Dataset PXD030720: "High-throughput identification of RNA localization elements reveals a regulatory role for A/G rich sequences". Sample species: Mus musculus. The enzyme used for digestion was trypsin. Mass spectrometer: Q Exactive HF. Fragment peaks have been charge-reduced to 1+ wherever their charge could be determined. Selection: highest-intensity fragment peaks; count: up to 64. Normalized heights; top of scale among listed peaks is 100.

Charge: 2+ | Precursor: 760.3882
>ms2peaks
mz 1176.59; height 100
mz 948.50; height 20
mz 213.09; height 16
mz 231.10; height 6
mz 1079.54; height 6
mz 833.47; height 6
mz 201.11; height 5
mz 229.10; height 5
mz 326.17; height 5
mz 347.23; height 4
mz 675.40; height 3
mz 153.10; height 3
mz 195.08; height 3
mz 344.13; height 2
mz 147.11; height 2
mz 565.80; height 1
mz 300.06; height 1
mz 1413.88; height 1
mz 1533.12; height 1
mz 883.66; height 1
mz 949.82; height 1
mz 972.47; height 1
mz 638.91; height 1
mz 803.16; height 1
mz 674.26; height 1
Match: ETIPMDSASQITVK (prob. 99%)
PTMs: none | Calculated monoisotopic mass: 1518.7600 Da | Matched intensity: 91% | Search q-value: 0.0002 | Protein match: Ubiquitin carboxyl-terminal hydrolase 16 (Usp16, Q99LG0) | Position in protein: 182-195 | Species: Mus musculus
Ions assigned: 147.11 (y1); 201.11 (int. PM-CO); 213.09 (b2-H2O); 229.10 (int. PM); 231.10 (b2); 326.17 (b3-H2O); 344.13 (int. PMD); 347.23 (y3); 675.40 (y6); 833.47 (y8); 948.50 (y9); 1079.54 (y10); 1176.59 (y11)